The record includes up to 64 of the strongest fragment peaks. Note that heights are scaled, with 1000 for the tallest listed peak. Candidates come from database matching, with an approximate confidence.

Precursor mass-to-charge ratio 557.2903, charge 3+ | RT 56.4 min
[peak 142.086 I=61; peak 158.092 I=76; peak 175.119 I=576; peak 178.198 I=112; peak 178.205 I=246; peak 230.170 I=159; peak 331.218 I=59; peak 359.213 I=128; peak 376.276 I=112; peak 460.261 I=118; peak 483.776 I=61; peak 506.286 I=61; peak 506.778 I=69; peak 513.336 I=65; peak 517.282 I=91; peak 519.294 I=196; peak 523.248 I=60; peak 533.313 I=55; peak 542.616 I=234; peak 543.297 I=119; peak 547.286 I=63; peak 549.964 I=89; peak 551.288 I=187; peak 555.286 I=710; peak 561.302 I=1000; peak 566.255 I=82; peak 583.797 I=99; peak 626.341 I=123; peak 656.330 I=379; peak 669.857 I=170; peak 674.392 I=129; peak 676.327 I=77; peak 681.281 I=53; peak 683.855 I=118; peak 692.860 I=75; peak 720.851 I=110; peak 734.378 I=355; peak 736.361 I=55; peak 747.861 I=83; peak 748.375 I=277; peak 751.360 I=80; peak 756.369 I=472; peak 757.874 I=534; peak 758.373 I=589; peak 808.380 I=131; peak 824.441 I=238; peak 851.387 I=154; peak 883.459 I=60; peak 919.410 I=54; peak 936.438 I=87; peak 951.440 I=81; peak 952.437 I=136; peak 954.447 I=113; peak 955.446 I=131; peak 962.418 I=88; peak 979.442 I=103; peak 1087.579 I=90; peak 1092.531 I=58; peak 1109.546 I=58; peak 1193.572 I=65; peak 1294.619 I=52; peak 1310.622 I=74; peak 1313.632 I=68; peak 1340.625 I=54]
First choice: unassigned
Neutral mass: 1668.849 Da

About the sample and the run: The origin of the sample is Mus musculus. Sample conditions: run type: fraction series; material: liver; genotype: Hlcs floxed; time: 24 h fasted; tmt mix: eGFP-injected control and iCre-injected Hlcs liver knockout; fraction: 21. For digestion, trypsin was used. MS/MS on Orbitrap Fusion Lumos, fragmentation by HCD.